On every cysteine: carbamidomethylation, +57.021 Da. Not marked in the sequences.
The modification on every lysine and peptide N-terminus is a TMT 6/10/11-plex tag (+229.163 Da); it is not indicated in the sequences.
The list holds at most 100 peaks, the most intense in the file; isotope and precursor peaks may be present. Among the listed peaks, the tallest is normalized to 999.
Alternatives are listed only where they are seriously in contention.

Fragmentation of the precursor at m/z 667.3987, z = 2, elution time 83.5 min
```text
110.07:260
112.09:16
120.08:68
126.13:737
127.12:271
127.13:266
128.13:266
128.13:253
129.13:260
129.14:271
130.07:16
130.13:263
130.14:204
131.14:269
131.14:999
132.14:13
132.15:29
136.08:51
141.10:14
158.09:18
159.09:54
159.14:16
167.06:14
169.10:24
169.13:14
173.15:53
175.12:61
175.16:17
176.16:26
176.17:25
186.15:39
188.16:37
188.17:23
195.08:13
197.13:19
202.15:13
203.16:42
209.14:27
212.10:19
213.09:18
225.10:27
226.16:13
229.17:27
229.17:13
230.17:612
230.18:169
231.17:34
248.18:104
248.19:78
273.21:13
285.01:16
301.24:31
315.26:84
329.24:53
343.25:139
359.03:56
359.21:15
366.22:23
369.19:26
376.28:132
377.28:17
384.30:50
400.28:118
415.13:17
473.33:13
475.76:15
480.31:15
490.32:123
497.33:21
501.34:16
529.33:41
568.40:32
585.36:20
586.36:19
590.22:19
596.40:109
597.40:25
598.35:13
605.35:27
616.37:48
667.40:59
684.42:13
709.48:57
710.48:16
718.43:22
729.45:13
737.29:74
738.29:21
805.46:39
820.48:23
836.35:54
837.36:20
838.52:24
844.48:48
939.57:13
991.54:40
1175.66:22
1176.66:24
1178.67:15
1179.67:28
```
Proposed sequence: LWSLDNK (prob. 0.99)
Modified residues: only the fixed ones
Chemical formula: C56[13C]8H102N12[15N]2O16
Theoretical neutral mass: 1332.7807 Da
Explained intensity: 70%
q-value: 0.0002
Source protein: Striatin-4 (STRN4, Q9NRL3)
Protein positions: 705-711
Species: Homo sapiens
Precursor neutral mass: 1332.783 Da
Residues the ladder does not order: none
Peak identities: y1 = 376.28; y2 = 490.32; y3 = 605.35; y4 = 718.43; y5 = 805.46; y6 = 991.54; b1 = 343.25; b2 = 529.33; b3 = 616.37; b4 = 729.45; b5 = 844.48; b3-H2O = 598.35; a1 = 315.26; a2 = 501.34; parent++ = 667.40; Imm-W = 159.09; tag ion = 230.17; tag reporter = 126.13; tag reporter = 127.12; tag reporter = 127.13; tag reporter = 128.13; tag reporter = 128.13; tag reporter = 129.13; tag reporter = 129.14; tag reporter = 130.13; tag reporter = 130.14; tag reporter = 131.14; tag reporter = 131.14; tag reporter iso1 = 132.14; tag reporter iso1 = 132.15; tag ion iso1 = 231.17; y1 iso1 = 377.28

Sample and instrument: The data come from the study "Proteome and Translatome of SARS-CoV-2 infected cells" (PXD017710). Species: Homo sapiens. The protease here was trypsin. Peptides were fragmented with HCD and the spectra were recorded on Q Exactive HF.